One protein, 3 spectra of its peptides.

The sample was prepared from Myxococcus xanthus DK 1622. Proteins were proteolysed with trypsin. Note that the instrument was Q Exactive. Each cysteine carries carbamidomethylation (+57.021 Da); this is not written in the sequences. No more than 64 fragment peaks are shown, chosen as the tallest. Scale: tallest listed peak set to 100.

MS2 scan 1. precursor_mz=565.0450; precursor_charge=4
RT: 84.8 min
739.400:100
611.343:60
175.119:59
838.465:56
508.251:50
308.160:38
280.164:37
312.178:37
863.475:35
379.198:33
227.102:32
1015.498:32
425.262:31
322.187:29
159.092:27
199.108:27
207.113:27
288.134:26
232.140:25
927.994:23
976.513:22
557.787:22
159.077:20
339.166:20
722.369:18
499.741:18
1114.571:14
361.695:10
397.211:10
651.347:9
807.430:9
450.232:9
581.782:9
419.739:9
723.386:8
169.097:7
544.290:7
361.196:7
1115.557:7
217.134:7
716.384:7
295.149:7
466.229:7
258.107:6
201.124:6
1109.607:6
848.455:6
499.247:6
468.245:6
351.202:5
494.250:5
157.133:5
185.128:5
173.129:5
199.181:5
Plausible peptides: {"ASFPELFRGNSNVVQWLHR": 0.99}
Interpreted peaks:
739.400 → y5+
611.343 → y4+
175.119 → y1+
838.465 → y6+
280.164 → y6+++
312.178 → y2+
863.475 → y14++
227.102 → internal-PE
425.262 → y3+
159.092 → immonium W
199.108 → internal-PE-CO
288.134 → b3-H2O+
927.994 → y15++
976.513 → y16++
159.077 → b2+
722.369 → y5-NH3+
361.695 → y5-NH3++
651.347 → y16+++
419.739 → y6++
295.149 → y2-NH3+
351.202 → y8+++
494.250 → b9-H2O++

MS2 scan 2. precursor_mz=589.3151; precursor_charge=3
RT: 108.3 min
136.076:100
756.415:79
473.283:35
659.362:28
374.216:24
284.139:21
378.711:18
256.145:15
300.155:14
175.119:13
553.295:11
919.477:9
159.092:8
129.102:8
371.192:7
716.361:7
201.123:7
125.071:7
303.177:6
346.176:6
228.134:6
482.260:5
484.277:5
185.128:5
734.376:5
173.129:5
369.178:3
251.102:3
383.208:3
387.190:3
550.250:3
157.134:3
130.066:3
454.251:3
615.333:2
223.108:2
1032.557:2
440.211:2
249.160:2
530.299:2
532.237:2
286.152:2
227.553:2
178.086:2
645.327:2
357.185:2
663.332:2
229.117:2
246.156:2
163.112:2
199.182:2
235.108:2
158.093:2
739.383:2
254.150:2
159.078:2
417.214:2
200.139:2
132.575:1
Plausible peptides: {"YSIADIALYPWVAGAR": 0.99}
Interpreted peaks:
136.076 → immonium Y
756.415 → y7+
473.283 → y5+
659.362 → y6+
374.216 → y4+
284.139 → internal-PW
378.711 → y7++
256.145 → internal-PW-CO
300.155 → internal-IAD
175.119 → y1+
919.477 → y8+
159.092 → immonium W
371.192 → internal-ADIA
716.361 → b7-H2O+
201.123 → internal-SI
303.177 → y3+
346.176 → b3-H2O+
228.134 → internal-VAG
185.128 → internal-IA
734.376 → b7+
173.129 → internal-SI-CO
251.102 → b2+
383.208 → internal-PWV
387.190 → internal-SIAD
550.250 → b5+
157.134 → internal-IA-CO
223.108 → a2+
1032.557 → y9+
532.237 → b5-H2O+
286.152 → y3-NH3+
645.327 → b6-H2O+
357.185 → y4-NH3+
663.332 → b6+
229.117 → internal-DI
246.156 → y2+
158.093 → y1-NH3+
739.383 → y7-NH3+
417.214 → b4-H2O+

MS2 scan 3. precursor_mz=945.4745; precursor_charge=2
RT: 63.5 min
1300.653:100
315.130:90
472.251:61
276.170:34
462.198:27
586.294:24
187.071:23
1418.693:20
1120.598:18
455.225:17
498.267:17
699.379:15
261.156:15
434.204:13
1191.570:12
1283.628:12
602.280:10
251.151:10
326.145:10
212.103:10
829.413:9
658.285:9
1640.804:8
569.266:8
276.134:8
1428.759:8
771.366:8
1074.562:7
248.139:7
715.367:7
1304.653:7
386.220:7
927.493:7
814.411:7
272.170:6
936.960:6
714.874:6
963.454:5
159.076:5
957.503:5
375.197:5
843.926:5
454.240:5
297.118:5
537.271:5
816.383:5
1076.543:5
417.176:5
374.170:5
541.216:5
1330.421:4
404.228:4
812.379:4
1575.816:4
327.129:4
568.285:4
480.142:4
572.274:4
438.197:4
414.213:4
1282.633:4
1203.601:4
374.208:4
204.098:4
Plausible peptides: {"GEQFKPEFLDINPNNK": 0.99}
Interpreted peaks:
1300.653 → y11+
315.130 → b3+
472.251 → y4+
276.170 → internal-FK
462.198 → b4+
586.294 → y5+
187.071 → b2+
1418.693 → b12+
455.225 → y4-NH3+
699.379 → y6+
261.156 → y2+
434.204 → a4+
1191.570 → b10+
1283.628 → y11-NH3+
602.280 → internal-PEFLD
326.145 → internal-NPN
212.103 → internal-NP
569.266 → y5-NH3+
276.134 → internal-QF
1428.759 → y12+
1074.562 → y9+
248.139 → internal-QF-CO
715.367 → internal-PEFLDI
1304.653 → b11+
927.493 → y8+
814.411 → y7+
936.960 → prec-NH3++
714.874 → y12++
963.454 → b8+
159.076 → a2+
375.197 → y3+
843.926 → y14-NH3++
454.240 → y4-H2O+
297.118 → b3-H2O+
816.383 → b7+
1076.543 → b9+
374.170 → internal-PEF
404.228 → internal-QFK
1575.816 → y13+
1282.633 → y11-H2O+
1203.601 → y10+
Probably co-isolated: IHYEDIPTPVLDPEPR/2 at m/z 945.98, with b2+ 251.151, y2+ 272.170, b3+ 414.213, y4+ 498.267, b5+ 658.285, b6+ 771.366, y10+ 1120.598

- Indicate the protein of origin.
  Glutathione S-transferase domain protein (MXAN_0864, Q1DDZ8).

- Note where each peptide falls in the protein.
  GEQFKPEFLDINPNNK (36-51), YSIADIALYPWVAGAR (157-172), ASFPELFRGNSNVVQWLHR (173-191).

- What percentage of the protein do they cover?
  Sequence coverage is 25% (51 of 208 residues).